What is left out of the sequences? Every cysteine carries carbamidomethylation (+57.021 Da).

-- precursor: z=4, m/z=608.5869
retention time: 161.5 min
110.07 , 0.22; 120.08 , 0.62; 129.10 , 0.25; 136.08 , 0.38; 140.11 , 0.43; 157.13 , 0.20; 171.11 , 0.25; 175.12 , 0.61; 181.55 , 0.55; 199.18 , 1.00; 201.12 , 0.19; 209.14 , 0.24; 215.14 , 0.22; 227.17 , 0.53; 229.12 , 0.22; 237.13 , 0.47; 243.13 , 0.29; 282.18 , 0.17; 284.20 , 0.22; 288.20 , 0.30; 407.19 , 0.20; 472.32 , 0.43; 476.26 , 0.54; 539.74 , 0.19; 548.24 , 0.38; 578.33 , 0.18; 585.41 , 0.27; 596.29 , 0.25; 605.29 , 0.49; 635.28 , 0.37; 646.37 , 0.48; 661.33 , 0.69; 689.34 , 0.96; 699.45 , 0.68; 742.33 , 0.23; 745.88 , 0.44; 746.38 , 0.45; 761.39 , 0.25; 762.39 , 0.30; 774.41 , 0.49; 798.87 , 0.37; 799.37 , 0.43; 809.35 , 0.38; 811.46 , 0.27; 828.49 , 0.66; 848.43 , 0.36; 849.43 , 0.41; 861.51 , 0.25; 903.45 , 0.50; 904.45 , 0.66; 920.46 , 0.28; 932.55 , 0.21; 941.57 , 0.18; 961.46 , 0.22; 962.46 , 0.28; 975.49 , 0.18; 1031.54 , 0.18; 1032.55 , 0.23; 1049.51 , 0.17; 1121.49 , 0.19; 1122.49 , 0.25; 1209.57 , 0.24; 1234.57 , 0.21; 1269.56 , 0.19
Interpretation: HVFWGSGSHTLPALLENLK[Propionyl]LR - probable
Chemical formula: C113H175N31O29
Calculated mass: 2430.3172 Da
Share of listed intensity explained: 35%
Backbone bonds with an ion: 10 of 20
Protein match: Transferrin receptor protein 1 (TFRC, P02786)
Measured neutral mass: 2430.318 Da
Order not shown by the fragments: H1-V2, F3-L11, P12-A13
What each peak is: 689.34 (b13 2+), 699.45 (y5), 828.49 (y6), 120.08 (F immonium), 175.12 (y1), 605.29 (b11 2+), 237.13 (b2), 746.38 (b14 2+ 13C), 745.88 (b14 2+), 472.32 (y3), 288.20 (y2), 585.41 (y4), 811.46 (y6-NH3), 596.29 (b11-H2O 2+), 209.14 (a2), 1209.57 (b11), 110.07 (H immonium), 539.74 (b10-H2O 2+), 941.57 (y7), 282.18 (int. LPA)

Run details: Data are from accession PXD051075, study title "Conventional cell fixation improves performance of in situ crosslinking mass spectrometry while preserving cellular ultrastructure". Species listed for the study: Escherichia coli and Homo sapiens. Recorded for this sample: strain: A549; material: cells; treatment: no fixation; dose: 1 mM labeling reagent; time: 30 min labeling; medium: Ham's F-12K with 10% FBS. Digestion of the proteins employed trypsin. Spectra were recorded on Orbitrap Eclipse using HCD fragmentation.